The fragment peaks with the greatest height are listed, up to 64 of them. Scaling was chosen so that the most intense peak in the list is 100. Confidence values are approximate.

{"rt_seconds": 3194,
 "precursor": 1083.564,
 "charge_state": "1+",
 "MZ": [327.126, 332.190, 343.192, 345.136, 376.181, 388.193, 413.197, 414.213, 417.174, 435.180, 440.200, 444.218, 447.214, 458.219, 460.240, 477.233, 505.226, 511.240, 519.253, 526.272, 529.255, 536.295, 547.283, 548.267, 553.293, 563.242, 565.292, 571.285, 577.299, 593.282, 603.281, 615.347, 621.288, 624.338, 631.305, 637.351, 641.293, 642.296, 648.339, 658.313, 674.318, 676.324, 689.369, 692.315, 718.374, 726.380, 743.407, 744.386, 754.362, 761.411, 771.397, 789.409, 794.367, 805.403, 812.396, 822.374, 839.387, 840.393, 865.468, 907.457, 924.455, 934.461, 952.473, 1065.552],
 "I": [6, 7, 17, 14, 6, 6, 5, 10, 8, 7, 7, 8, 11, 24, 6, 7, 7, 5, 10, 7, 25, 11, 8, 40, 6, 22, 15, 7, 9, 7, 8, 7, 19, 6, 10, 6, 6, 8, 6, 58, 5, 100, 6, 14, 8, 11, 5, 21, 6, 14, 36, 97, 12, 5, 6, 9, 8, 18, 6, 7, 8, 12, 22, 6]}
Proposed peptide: AFIDTQLYI, 0.99
PTMs: none; Monoisotopic mass: 1082.5648 Da; Backbone bonds with an ion: 7 of 8; Source protein: Cleavage and polyadenylation specificity factor subunit 1 (CPSF1, Q10570); Protein positions: 1204-1212; Organism: Homo sapiens; Precursor neutral mass: 1082.557 Da; Stretches of unproven order: A1-F2
Marked peaks: {"536.295": "y4", "637.351": "y5", "865.468": "y7", "332.190": "b3", "447.214": "b4", "548.267": "b5", "676.324": "b6", "789.409": "b7", "952.473": "b8", "658.313": "b6-H2O", "771.397": "b7-H2O", "934.461": "b8-H2O", "648.339": "a6", "761.411": "a7", "1065.552": "parent-H2O", "327.126": "int. DTQ-H2O", "343.192": "int. TQL", "345.136": "int. DTQ", "376.181": "int. FID", "458.219": "int. IDTQ", "477.233": "int. FIDT"}

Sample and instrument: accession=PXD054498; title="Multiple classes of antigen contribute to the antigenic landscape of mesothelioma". The biological material was derived from Homo sapiens. Conditions of this sample: material: pleural effusion cells; clinical group: epithelioid malignant pleural mesothelioma; extract: HLA class I peptides (W6/32 immunoprecipitation). Sample preparation did not include digestion with a protease. The mass spectrometer used for acquisition was Bruker Daltonics timsTOF series.